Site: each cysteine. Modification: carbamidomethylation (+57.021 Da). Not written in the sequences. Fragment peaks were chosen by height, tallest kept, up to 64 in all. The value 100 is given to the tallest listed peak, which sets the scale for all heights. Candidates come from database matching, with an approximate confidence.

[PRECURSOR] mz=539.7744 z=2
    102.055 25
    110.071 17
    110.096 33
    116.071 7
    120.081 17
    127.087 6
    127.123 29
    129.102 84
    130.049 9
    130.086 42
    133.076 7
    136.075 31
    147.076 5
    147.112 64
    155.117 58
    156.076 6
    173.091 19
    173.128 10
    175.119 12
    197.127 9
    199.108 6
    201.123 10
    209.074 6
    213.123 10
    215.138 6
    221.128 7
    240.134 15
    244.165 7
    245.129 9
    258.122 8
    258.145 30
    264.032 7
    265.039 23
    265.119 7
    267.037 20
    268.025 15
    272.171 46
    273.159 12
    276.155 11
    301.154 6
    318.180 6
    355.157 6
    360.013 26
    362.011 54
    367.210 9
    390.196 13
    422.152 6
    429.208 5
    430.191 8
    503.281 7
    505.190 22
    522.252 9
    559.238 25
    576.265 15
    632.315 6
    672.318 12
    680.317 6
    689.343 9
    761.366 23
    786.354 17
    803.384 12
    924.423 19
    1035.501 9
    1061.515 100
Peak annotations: y1 147.112, y2 276.155, y3 390.196, y4 503.281, y5 632.315, y6 761.366, y7 924.423, b1 155.117, b2 318.180, b4 576.265, b5 689.343, b6 803.384, y1-H2O 129.102, y1-NH3 130.086, y2-H2O 258.145, b2-NH3 301.154, b3-H2O 429.208, b3-NH3 430.191, b4-NH3 559.238, b5-NH3 672.318, b6-NH3 786.354, a1 127.123, internal-YEE 422.152, immonium E 102.055, immonium Y 136.075
What it could be:
- (+26)-KYEELNEK (probable)
Calculated mass: 1077.5342 Da | Intensity explained: 48% | Bond coverage: 7 of 7 | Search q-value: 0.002 | Protein match: Tropomyosin (DASC09_009160, A0AAV5QFT6) | Neutral mass: 1077.534 Da | Order taken from the database: none

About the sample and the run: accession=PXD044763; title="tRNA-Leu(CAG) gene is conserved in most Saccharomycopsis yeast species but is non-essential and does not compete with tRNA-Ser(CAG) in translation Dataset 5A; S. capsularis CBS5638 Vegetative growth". The sample comes from Saccharomycopsis capsularis. Sample details: strain: CBS5638; material: cells; time: 3 days (vegetative growth); medium: YPD agar. For digestion, trypsin was used. Data were collected on Q Exactive. The software merged each recognised isotope cluster into one peak at charge 1.